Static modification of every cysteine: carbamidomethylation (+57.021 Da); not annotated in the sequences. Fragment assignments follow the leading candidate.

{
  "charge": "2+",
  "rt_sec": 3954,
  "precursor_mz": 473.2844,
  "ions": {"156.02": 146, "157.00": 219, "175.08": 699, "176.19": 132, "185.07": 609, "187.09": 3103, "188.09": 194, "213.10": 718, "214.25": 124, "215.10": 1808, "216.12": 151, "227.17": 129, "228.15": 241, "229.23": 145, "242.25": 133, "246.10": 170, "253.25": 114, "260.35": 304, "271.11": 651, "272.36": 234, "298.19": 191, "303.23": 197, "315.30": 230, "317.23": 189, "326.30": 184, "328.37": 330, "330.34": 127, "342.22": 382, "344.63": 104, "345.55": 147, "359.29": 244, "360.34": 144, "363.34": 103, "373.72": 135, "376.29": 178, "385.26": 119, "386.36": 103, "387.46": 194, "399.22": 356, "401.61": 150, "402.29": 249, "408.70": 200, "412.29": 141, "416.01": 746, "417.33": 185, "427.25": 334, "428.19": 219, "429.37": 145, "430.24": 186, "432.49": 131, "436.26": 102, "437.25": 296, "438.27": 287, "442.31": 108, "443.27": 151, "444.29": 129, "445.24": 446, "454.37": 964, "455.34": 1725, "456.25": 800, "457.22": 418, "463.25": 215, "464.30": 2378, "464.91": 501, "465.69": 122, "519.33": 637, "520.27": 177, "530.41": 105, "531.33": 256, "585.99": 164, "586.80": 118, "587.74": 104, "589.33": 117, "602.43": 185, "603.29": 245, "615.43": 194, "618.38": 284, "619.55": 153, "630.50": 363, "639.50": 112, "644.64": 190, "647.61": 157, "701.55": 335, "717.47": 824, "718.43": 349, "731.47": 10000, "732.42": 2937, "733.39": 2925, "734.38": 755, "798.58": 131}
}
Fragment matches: {"y2 +LK": 260.35, "y7": 731.47, "b2 +TI": 215.10, "a2": 187.09, "p-H2O 2+": 464.30, "y7 iso1": 732.42}
Assignment: TISDIVGLK, high
Modified residues: none
Chemical formula: C42H76N10O14
Theoretical neutral mass: 944.5542 Da
Error: -0.0 ppm
Intensity explained: 44%
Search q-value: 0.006
Taxon: Myxococcus xanthus
Measured neutral mass: 944.554 Da

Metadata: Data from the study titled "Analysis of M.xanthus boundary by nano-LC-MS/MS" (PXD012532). Species of origin: Myxococcus xanthus DK 1622. Experimental condition: strain: DK1622; material: colony cells from interaction zone; medium: CTT agar (1.5%); pairing: wild type with wild type (non-boundary); genotype: wild type. Digested with trypsin. Acquisition details: instrument LTQ Orbitrap Velos, fragmentation CID. Fragment m/z values are accurate only to about 0.5.